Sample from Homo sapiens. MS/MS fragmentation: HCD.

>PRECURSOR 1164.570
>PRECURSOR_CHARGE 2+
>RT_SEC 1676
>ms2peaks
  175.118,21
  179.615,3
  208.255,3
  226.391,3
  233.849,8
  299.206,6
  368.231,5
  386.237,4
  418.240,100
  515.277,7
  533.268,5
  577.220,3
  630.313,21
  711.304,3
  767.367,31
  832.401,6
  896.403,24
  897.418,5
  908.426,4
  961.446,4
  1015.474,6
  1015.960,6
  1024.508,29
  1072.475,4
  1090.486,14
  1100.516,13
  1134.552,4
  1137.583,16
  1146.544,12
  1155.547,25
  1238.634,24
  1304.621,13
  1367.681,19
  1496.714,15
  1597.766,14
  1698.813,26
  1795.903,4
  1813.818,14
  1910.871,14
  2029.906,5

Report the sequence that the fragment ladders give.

Precursor: m/z 1164.570; charge: 2+; neutral mass: 2327.125 Da.

y series, reading in from the C-terminus, initial value water plus a proton (19.018):
y1 175.118: +156.100 = R
y 418.240: +243.122 = a gap that may be D + K, or R + S (this step gives no order)
y 533.268: +115.028 = D
y 767.367: +234.099 = a gap that may be A + Y, or F + S, or H + P (this step gives no order)
y 896.403: +129.036 = E
y 1024.508: +128.105 = K
y 1137.583: +113.075 = L/I
y 1238.634: +101.051 = T
y 1367.681: +129.047 = E
y 1496.714: +129.033 = E
y 1597.766: +101.052 = T
y 1698.813: +101.047 = T
y 2029.906: +331.093 = an unread stretch
The whole peptide (MH+) lies 298.23 above the last y ion, matching an unread stretch

b-ion ladder, read starting at the N-terminus, from a single proton (1.007):
b 299.206: +298.199 = an unread stretch
b 386.237: +87.031 = S
b 515.277: +129.040 = E
b 630.313: +115.036 = D
b 832.401: +202.088 = a gap that may be A + M, or T + T (this step gives no order)
b 961.446: +129.045 = E
b 1090.486: +129.040 = E
b 1304.621: +214.135 = a gap that may be L/I + T (this step gives no order)
b 1910.871: +606.250 = an unread stretch

These steps get as far as {298.199}SEDTTEETLKE{234.099}D{243.122}R, leaving the gaps open. L = Leu or Ile.

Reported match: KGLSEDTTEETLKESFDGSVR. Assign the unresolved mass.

KGL accounts for the 298.199 gap (calc. 298.200).
SF accounts for the 234.099 gap (calc. 234.100).
GSV accounts for the 243.122 gap (calc. 243.122).
The peptide's calculated mass is 2327.113 Da.

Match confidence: 90%
Explained peaks: 418.240 y4, 767.367 y7, 1024.508 y9, 1698.813 y15, 1155.547 prec-H2O^2, 896.403 y8, 1238.634 y11, 175.118 y1, 630.313 b6, 1367.681 y12, 1137.583 y10, 1496.714 y13, 1910.871 b17, 1813.818 y16, 1597.766 y14, 1090.486 b10, 1304.621 b12, 1100.516 y20^2, 515.277 b5, 1015.474 y18^2, 299.206 b3, 832.401 b8, 533.268 y5, 2029.906 y18, 368.231 b4-H2O, 961.446 b9, 1072.475 b10-H2O, 386.237 b4